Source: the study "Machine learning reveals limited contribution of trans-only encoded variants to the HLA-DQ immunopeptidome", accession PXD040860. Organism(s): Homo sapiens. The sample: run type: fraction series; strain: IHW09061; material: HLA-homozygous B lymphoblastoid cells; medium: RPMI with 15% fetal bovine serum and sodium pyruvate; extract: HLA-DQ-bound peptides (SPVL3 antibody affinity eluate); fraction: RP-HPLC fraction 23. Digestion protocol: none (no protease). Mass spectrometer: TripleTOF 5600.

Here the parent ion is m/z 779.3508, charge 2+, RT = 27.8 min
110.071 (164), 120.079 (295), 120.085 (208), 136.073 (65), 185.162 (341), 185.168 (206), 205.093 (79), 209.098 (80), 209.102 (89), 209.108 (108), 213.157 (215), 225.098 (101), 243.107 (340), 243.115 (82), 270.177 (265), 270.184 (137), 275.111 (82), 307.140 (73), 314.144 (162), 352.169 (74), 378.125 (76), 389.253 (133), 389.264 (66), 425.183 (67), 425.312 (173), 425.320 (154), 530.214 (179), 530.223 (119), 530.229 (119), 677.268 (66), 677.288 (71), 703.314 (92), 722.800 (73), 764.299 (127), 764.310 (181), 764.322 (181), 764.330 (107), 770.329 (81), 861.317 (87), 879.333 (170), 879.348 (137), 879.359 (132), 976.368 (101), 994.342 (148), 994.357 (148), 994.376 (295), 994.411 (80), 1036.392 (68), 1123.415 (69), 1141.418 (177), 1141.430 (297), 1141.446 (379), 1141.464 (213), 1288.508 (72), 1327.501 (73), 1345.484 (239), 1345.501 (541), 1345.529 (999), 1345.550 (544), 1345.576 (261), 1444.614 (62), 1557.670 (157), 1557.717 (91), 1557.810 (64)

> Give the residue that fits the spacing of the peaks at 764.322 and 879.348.
A gap of 115.026 fits aspartate (D), residue mass 115.027.

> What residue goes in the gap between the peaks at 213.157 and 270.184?
With a residue mass of 57.021, glycine (G) matches the gap of 57.027.

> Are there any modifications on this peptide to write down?
None.

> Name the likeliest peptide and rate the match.
1. IVGFFDDSFSEAHS (confidence 0.99)

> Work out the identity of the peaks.
110.071 = H immonium; 120.079 = F immonium; 185.162 = a2; 209.102 = internal AH; 213.157 = b2; 225.098 = y2-H2O; 243.107 = y2; 270.184 = b3; 314.144 = y3; 425.183 = y4-H2O; 530.223 = y5; 677.288 = y6; 722.800 = y13^2; 764.322 = y7; 770.329 = prec-H2O^2; 879.348 = y8; 976.368 = y9-H2O; 994.376 = y9; 1123.415 = y10-H2O; 1141.446 = y10; 1288.508 = y11; 1327.501 = y12-H2O; 1345.529 = y12; 1444.614 = y13

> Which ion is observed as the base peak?
m/z 1345.529 is identified as y12, representing the last 12 residues (GFFDDSFSEAHS), charge 1+.

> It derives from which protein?
Protein disulfide-isomerase A3 (PDIA3, P30101), residues 156 to 169.

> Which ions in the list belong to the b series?
b2 and b3.